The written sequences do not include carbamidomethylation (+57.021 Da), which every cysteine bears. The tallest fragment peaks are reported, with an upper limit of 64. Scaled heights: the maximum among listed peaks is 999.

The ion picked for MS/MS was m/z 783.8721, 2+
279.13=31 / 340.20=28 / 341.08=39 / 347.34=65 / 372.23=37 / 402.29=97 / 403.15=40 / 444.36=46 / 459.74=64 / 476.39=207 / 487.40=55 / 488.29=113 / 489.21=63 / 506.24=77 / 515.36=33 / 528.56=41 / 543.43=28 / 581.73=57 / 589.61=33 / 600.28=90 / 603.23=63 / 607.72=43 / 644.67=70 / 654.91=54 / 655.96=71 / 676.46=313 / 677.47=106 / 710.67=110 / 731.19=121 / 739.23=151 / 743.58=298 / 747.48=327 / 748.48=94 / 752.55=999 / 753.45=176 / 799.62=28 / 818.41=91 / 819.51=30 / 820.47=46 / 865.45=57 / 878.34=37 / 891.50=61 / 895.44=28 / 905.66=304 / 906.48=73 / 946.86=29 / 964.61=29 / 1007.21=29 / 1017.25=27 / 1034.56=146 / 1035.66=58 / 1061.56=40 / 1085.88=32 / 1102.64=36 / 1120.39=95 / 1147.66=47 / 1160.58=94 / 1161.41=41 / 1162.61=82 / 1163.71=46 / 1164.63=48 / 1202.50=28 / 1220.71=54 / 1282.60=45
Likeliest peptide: FAGEQESAASIETAR - secure
Modifications: none
Formula: C65H103N19O26
Calculated mass: 1565.7322 Da
Precursor error: -1.6 ppm
Matched intensity: 37%
Taxon: Bacillus subtilis
Observed mass: 1565.730 Da
Residues the ladder does not order: A2-E4, S10-I11, T13-R15
Peak annotations: 747.48 -> y7; 676.46 -> y6; 905.66 -> y9; 476.39 -> y4; 1034.56 -> y10; 710.67 -> y14^2; 677.47 -> y6+i; 748.48 -> y7+i; 818.41 -> y8; 1162.61 -> y11; 906.48 -> y9+i; 347.34 -> y3; 891.50 -> b9; 1035.66 -> y10+i; 1220.71 -> b12; 1163.71 -> y11+i; 820.47 -> b8; 515.36 -> b5-H2O; 819.51 -> y8+i

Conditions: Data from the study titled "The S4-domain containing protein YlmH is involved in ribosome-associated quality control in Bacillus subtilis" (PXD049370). Species: Bacillus subtilis subsp. subtilis str. 168. Experimental condition: strain: 168; material: cells; medium: LB; extract: anti-FLAG affinity pull-down, in-gel tryptic digest. The protein sample was treated with trypsin for digestion. Instrument of acquisition: Q Exactive Plus. Fragment tolerance: 0.5 m/z.